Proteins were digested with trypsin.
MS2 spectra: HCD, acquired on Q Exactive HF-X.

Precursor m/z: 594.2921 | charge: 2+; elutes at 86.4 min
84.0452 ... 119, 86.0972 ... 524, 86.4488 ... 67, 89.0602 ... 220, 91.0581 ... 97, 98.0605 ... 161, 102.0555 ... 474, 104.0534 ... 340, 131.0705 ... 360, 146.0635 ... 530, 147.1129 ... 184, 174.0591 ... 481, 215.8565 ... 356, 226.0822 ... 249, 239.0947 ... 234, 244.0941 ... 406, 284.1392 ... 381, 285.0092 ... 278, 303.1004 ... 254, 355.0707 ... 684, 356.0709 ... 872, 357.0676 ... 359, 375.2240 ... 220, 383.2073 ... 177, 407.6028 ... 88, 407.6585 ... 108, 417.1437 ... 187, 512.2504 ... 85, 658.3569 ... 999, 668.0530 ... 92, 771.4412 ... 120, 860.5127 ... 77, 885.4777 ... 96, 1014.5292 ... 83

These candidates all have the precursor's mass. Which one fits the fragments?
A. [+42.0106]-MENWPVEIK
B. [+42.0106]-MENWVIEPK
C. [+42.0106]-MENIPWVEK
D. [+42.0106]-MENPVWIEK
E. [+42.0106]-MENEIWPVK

(C)
The b and y ions that match come to 7 for A, 7 for B, 9 for C, 7 for D and 7 for E.

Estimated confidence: 0.99
Assignments: y1 (147.1129), y3 (375.2240), y5 (658.3569), y6 (771.4412), y7 (885.4777), y8 (1014.5292), b1 (174.0591), b2 (303.1004), b3 (417.1437), a1 (146.0635), internal EN-H2O (226.0822), internal EN (244.0941), internal PW (284.1392), internal PWV (383.2073), internal PWVE (512.2504), immonium E-H2O (84.0452), immonium L/I (86.0972), immonium E (102.0555), immonium M (104.0534)